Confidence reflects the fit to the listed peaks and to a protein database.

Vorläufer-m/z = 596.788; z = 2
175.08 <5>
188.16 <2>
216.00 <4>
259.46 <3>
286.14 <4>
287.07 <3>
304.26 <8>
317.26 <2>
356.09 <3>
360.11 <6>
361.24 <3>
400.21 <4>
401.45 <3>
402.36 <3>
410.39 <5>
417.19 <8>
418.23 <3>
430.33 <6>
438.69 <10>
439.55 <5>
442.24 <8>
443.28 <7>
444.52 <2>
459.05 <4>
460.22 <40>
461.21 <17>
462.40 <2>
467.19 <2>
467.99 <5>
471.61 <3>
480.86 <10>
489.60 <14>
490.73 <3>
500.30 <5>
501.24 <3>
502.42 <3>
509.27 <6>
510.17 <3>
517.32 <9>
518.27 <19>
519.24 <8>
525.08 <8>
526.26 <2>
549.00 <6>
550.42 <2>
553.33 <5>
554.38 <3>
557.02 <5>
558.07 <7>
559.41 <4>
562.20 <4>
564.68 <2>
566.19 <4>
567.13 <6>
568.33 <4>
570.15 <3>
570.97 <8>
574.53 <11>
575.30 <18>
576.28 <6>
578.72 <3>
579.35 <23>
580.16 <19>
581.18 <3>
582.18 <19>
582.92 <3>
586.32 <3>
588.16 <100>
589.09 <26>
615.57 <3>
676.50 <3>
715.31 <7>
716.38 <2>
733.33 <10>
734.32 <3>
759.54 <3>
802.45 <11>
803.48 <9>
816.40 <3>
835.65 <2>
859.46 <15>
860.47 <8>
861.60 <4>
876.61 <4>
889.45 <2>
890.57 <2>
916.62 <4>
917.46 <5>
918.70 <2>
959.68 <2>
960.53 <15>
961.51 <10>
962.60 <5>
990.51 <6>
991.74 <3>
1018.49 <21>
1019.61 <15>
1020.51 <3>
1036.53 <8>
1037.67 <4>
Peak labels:
* 175.08 = y1+
* 188.16 = a2+
* 216.00 = b2+
* 286.14 = y2-H2O+
* 304.26 = y2+
* 317.26 = b3+
* 356.09 = b4-H2O+
* 438.69 = y7++
* 442.24 = y3-H2O+
* 460.22 = y3+
* 461.21 = y3+ isotope
* 489.60 = y8++
* 575.30 = y4+
* 576.28 = y4+ isotope
* 588.16 = prec-H2O++
* 715.31 = b7-H2O+
* 716.38 = b7-H2O+ isotope
* 733.33 = b7+
* 734.32 = b7+ isotope
* 802.45 = y6-NH3+
* 859.46 = y7-NH3+
* 860.47 = y7-NH3+ isotope
* 889.45 = b8+
* 960.53 = y8-NH3+
* 961.51 = y8-NH3+ isotope
* 1018.49 = b9+
* 1019.61 = b9+ isotope
Possible peptides:
* [+57.0215]-SATGPFDRER (70%)

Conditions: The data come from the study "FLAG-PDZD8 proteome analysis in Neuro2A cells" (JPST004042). The sample originates from Mus musculus. Sample details: strain: Neuro2A; material: cells; extract: anti-FLAG immunoprecipitate, SDS-PAGE separated. Enzyme used for proteolysis: trypsin. Acquired on LTQ Orbitrap. Low-resolution MS/MS; allow 0.5 m/z on fragment masses.